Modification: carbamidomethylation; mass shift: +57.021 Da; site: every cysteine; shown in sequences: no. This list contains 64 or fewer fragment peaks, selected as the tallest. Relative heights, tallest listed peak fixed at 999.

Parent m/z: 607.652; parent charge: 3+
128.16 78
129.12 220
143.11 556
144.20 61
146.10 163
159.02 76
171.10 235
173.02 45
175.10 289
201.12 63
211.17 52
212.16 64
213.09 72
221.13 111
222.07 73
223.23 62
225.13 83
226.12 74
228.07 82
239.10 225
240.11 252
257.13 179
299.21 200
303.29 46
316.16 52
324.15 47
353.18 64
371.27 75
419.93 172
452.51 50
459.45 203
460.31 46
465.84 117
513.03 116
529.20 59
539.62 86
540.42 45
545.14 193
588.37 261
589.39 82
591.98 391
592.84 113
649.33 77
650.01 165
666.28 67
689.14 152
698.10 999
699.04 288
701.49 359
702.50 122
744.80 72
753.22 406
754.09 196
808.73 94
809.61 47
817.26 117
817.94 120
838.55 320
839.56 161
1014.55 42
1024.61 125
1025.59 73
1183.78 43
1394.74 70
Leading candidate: AVQQPDGTWHIEGVKR
P(correct): 0.99
Calculated monoisotopic mass: 1819.9329 Da | Share of listed intensity explained: 53% | Cleavages seen: 12 of 15 | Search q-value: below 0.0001 | From protein: Broad-specificity linear acyl-CoA dehydrogenase FadE5 (fadE5, Q3L887) | Protein's organism: Mycolicibacterium smegmatis
Fragment ions: 698.10: y12(2+), 143.11: a2, 591.98: y10(2+), 701.49: y6, 838.55: y7, 175.10: y1, 588.37: y5, 171.10: b2, 459.45: y4, 299.21: b3, 419.93: y7(2+), 839.56: y7 13C, 1024.61: y8, 702.50: y6 13C, 465.84: y12(3+), 513.03: y8(2+), 589.39: y5 13C, 649.33: y11(2+), 159.02: imm W, 1025.59: y8 13C, 1394.74: y12, 460.31: y4 13C, 303.29: y2

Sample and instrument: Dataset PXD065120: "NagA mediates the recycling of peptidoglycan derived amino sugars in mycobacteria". The sample derives from Mycolicibacterium smegmatis. Experimental condition: material: whole cells; medium: Middlebrook 7H9; time: mid-exponential phase (OD600 0.8); genotype: wild type. enzyme=trypsin. Mass spectrometer: Orbitrap Fusion. Fragments were measured at unit resolution, so match them within 0.5 m/z.